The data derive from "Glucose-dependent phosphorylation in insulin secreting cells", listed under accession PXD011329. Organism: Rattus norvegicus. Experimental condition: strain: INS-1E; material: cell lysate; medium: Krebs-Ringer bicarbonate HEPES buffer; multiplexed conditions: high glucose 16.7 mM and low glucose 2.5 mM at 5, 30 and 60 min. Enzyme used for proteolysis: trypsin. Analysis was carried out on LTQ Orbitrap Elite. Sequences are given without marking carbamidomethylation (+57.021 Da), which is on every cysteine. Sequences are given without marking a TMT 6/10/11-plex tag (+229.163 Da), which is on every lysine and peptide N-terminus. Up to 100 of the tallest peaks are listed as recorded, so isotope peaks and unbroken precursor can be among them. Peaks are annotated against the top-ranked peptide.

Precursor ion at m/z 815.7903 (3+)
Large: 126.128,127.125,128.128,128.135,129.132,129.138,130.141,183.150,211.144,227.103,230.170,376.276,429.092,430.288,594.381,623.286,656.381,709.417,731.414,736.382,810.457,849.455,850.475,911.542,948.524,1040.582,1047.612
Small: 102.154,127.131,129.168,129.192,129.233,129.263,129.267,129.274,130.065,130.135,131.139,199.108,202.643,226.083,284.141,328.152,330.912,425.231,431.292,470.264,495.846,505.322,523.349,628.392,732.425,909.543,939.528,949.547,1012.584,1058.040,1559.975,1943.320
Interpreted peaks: 126.128 reporter ion, 127.125 reporter ion, 127.131 reporter ion, 128.128 reporter ion, 128.135 reporter ion, 129.132 reporter ion, 129.138 reporter ion, 130.135 reporter ion, 130.141 reporter ion, 131.139 reporter ion, 230.170 cleaved tag, 328.152 int TPE, 376.276 y1, 470.264 int IIEN, 505.322 y2, 623.286 b3, 731.414 y4, 736.382 b4, 849.455 b5, 948.524 b6
Candidate: YDDILVVPIIENTPEEK, 99%
Molecular formula: C106[13C]8H183N21[15N]2O35 | Mass error: +1.4 ppm | Matched intensity: 44% | Protein: Methylthioribulose-1-phosphate dehydratase (Apip, D3ZUI1) | Organism: Rattus norvegicus | Neutral mass: 2444.349 Da